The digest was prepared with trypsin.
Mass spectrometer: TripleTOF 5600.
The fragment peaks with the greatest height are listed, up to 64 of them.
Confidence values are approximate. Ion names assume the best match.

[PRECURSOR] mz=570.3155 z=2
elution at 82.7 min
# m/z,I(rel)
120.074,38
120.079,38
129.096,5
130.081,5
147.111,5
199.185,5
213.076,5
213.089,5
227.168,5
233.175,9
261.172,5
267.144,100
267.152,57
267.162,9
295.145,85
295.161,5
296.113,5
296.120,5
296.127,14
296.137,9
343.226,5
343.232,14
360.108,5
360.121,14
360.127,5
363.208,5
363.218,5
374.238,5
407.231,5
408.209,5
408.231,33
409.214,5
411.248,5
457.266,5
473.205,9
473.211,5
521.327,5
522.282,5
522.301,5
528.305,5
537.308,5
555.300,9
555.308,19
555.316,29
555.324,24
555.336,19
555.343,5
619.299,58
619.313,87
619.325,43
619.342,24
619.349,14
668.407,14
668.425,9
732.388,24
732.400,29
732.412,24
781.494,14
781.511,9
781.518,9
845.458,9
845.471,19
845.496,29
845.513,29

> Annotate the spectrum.
  147.111 y1
  407.231 y3
  619.313 y5
  732.400 y6
  845.471 y7
  295.145 b2
  408.231 b3
  343.232 y3-CH4SO
  555.316 y5-CH4SO
  267.152 a2
  360.121 PDM(+15.99) internal
  473.205 IPDM(+15.99) internal
  120.079 immonium F

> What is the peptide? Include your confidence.
1) FFIIPDM(+15.99)LK, high

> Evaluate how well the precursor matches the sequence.
The mass error is +6.0 ppm, as the calculated m/z is 570.3121.

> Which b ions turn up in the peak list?
b2 and b3.